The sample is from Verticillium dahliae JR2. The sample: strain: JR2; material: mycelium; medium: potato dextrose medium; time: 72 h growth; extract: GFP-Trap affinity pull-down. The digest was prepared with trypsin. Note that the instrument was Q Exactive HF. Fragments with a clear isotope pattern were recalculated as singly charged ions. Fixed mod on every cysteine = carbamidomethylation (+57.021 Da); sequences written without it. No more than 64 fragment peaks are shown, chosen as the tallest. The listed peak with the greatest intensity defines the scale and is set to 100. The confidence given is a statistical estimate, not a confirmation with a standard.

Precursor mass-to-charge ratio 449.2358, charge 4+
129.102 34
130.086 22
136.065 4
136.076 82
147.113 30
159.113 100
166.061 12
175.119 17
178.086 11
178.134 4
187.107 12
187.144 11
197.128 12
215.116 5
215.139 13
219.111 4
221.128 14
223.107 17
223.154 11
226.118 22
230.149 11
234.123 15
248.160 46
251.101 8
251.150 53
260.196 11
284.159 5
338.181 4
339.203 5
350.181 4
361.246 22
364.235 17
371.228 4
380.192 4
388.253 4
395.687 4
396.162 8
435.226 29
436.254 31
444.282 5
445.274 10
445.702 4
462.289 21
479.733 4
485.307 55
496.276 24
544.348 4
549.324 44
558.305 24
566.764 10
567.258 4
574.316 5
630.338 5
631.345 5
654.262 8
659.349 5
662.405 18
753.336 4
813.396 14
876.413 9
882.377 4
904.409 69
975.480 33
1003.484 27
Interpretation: LHLEHCNVELSTLTK - 0.99
Calculated mass: 1792.9142 Da; Bond coverage: 12 of 14; From protein: Adenosylhomocysteinase (BJF96_g5168, A0A2J8F7L7); Protein positions: 414-428; Residues whose order the peaks leave open: L1-H2, E4-H5
Explained peaks: b7 = 904.41 | b2 = 251.15 | y2 = 248.16 | y5 = 549.32 | y1-H2O = 129.10 | a8 = 975.48 | y1 = 147.11 | b8 = 1003.48 | y1-NH3 = 130.09 | y3 = 361.25 | y4 = 462.29 | y6 = 662.41 | b3 = 364.24 | y2-H2O = 230.15 | a2 = 223.15 | b9++ = 566.76 | a7 = 876.41 | b5 = 630.34 | y4-H2O = 444.28 | b6++ = 395.69 | HLE internal = 380.19